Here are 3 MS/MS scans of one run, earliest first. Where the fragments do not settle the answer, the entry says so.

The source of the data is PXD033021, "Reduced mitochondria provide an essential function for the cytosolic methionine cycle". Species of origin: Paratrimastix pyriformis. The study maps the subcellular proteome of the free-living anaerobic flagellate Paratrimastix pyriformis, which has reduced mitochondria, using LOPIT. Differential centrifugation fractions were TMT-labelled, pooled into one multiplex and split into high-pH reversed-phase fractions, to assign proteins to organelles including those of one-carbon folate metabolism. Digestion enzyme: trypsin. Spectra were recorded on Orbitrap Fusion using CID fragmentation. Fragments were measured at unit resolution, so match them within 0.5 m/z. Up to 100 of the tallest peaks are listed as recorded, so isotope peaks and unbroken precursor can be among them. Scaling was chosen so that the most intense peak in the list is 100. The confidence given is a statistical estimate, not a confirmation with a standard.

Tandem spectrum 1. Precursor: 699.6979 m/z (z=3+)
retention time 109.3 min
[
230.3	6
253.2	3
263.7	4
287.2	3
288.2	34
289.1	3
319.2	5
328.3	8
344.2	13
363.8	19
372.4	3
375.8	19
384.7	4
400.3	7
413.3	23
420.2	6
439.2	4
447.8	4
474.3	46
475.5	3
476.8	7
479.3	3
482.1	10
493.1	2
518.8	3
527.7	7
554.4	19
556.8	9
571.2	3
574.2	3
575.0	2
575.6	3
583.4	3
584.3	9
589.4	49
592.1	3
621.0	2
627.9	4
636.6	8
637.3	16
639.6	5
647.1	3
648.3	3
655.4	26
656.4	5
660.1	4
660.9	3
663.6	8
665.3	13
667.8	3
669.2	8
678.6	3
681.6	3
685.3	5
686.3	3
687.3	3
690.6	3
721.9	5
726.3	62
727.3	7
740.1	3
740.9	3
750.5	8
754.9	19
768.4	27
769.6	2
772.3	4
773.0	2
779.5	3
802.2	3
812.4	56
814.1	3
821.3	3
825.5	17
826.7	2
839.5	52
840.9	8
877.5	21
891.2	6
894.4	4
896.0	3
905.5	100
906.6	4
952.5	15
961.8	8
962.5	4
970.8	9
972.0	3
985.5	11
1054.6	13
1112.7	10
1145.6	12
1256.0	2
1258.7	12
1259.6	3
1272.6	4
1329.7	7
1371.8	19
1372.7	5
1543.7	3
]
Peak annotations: 288.2 [y2+], 328.3 [b4++], 344.2 [b1+], 363.8 [y6++], 413.3 [a2+], 420.2 [y7++], 474.3 [y4+], 476.8 [y8++], 554.4 [b3+], 556.8 [y9++], 589.4 [y5+], 655.4 [b4+], 656.4 [b4+ isotope], 665.3 [y11++], 721.9 [y12++], 726.3 [y6+], 727.3 [y6+ isotope], 750.5 [b5-H2O+], 754.9 [b11++], 768.4 [b5+], 769.6 [b5+ isotope], 772.3 [y13++], 812.4 [b12++], 825.5 [b6+], 826.7 [b6+ isotope], 839.5 [y7+], 877.5 [y15++], 905.5 [b14++], 952.5 [y8+], 985.5 [b7+], 1112.7 [y9+], 1145.6 [b8+], 1258.7 [b9+], 1259.6 [b9+ isotope], 1272.6 [y10+], 1329.7 [y11+], 1371.8 [b10+], 1372.7 [b10+ isotope], 1543.7 [y13+]
Best hit: [TMT6plex]-NPITIGC[Carbamidomethyl]C[Carbamidomethyl]IIHN[Deamidated]GELR [firm]
Precursor mass error: +0.4 ppm; Cleavages seen: 12 of 15; Organism: Paratrimastix pyriformis

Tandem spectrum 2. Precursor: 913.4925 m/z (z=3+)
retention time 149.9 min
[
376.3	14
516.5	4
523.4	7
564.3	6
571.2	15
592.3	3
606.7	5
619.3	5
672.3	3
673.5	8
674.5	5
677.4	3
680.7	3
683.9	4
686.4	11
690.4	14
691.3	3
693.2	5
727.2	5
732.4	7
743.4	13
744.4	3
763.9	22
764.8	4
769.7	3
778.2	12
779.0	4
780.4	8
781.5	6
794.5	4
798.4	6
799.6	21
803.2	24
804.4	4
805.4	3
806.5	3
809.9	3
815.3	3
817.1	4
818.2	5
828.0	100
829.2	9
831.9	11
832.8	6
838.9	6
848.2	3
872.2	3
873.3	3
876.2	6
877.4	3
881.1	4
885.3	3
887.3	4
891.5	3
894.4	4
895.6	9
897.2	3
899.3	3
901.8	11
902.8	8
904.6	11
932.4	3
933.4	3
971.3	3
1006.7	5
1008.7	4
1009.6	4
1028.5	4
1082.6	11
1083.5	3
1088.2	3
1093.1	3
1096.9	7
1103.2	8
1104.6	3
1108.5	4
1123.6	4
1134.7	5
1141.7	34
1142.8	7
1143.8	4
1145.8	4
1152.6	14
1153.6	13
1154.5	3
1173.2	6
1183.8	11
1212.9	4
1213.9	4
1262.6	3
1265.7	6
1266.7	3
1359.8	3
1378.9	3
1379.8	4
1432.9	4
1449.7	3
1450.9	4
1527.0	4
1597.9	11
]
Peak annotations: 376.3 [y1+], 523.4 [y2+], 571.2 [y8++], 686.4 [y3+], 690.4 [b11++], 743.4 [b5+], 744.4 [b5+ isotope], 763.9 [b12++], 778.2 [y12++], 798.4 [y4-NH3+], 799.6 [b13++], 829.2 [y13++], 1082.6 [b8+], 1083.5 [b8+ isotope], 1123.6 [y8-H2O+], 1141.7 [y8+], 1142.8 [y8+ isotope], 1183.8 [b9+], 1359.8 [y10+], 1379.8 [b11+], 1527.0 [b12+], 1597.9 [b13+]
Best hit: [TMT6plex]-GWAQAPLETPVFAPGATEYFK[TMT6plex] [firm]
Precursor mass error: +1.3 ppm; Cleavages seen: 9 of 20; Organism: Paratrimastix pyriformis; Cleavage: one end was not made by the enzyme

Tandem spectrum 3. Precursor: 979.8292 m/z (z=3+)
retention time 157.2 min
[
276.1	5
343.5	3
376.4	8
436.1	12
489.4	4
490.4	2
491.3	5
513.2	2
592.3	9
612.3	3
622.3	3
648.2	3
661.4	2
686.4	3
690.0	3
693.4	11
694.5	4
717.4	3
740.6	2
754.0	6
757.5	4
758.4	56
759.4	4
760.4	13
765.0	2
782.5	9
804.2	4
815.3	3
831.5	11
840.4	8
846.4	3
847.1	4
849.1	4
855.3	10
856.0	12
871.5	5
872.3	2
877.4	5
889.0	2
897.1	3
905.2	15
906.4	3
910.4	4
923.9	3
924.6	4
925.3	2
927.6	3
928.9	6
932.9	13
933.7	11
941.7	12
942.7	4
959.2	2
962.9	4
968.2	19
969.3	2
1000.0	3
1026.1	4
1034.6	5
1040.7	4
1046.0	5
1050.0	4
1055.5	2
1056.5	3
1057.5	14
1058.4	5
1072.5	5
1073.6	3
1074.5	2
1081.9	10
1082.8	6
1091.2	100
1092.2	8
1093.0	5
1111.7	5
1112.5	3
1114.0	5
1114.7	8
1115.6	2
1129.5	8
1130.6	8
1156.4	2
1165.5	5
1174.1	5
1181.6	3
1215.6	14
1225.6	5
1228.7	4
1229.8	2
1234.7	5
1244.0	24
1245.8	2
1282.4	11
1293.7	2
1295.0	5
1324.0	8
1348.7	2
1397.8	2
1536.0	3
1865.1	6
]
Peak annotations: 376.4 [y1+], 436.1 [b6++], 491.3 [y2+], 592.3 [y3+], 686.4 [b4+], 693.4 [y4+], 694.5 [y4+ isotope], 840.4 [y5+], 855.3 [b13++], 871.5 [b6+], 872.3 [b6+ isotope], 905.2 [b14++], 932.9 [y14++], 941.7 [y6+], 942.7 [y6+ isotope], 1056.5 [b8-NH3+], 1072.5 [y7+], 1129.5 [y8+], 1228.7 [y9+], 1229.8 [y9+ isotope]
Best hit: [TMT6plex]-IEDVQGTTC[Carbamidomethyl]LTN[Deamidated]FVGMTFTTDK[TMT6plex] [tentative]; else [TMT6plex]-IEDVQ[Deamidated]GTTC[Carbamidomethyl]LTNFVGMTFTTDK[TMT6plex] [speculative]
Organism: Paratrimastix pyriformis